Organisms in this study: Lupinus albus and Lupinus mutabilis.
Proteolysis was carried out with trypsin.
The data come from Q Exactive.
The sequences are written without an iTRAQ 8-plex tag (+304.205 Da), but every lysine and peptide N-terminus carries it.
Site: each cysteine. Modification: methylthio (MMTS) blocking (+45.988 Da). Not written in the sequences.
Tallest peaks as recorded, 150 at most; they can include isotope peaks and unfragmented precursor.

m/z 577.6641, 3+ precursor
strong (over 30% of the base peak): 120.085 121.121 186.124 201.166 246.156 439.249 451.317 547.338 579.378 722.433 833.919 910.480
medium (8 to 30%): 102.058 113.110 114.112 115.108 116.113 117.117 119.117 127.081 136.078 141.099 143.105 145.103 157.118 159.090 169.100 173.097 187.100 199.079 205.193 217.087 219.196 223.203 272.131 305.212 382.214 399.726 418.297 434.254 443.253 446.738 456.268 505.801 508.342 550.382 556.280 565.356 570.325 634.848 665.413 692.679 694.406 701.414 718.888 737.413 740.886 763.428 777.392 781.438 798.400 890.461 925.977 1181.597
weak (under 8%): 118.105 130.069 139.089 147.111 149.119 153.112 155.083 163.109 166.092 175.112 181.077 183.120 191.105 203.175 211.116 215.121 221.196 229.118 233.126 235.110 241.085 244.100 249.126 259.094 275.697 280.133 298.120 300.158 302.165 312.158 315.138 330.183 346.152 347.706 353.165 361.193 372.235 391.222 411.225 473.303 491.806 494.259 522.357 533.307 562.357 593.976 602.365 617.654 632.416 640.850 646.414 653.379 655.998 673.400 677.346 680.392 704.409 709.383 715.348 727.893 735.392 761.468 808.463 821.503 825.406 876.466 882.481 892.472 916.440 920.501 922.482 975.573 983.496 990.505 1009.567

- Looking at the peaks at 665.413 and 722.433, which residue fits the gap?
  The step is 57.020; glycine (G) has residue mass 57.021 and matches it.

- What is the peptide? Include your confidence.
  ELFSEVGDVK
P(correct): 99%

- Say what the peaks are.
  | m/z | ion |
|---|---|
| 451.317 | y1 |
| 910.480 | b5 |
| 722.433 | y4 |
| 121.121 | tag reporter |
| 547.338 | b2 |
| 114.112 | tag reporter |
| 694.406 | b3 |
| 116.113 | tag reporter |
| 550.382 | y2 |
| 434.254 | b1 |
| 115.108 | tag reporter |
| 305.212 | intact tag |
| 117.117 | tag reporter |
| 119.117 | tag reporter |
| 763.428 | b4-H2O |
| 665.413 | y3 |
| 1181.597 | b8 |
| 113.110 | tag reporter |
| 781.438 | b4 |
| 892.472 | b5-H2O |
| 821.503 | y5 |
| 640.850 | y9-NH3^2+ |
| 882.481 | a5 |
| 118.105 | tag reporter |
| 275.697 | y2^2+ |

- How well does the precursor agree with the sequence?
  The calculated m/z equals 577.6643; accordingly, the error equals -0.4 ppm.

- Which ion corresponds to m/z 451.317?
  The identity of the m/z 451.317 peak is y1: the last residue (K), charge 1+.

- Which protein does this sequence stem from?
  Putative chromatin target of PRMT1 protein (Lalb_Chr24g0394231, A0A6A4NGC0, Lupinus albus), residues 111 to 120 (other genes whose proteins hold it: 3).

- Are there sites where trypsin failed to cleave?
  No missed cleavages.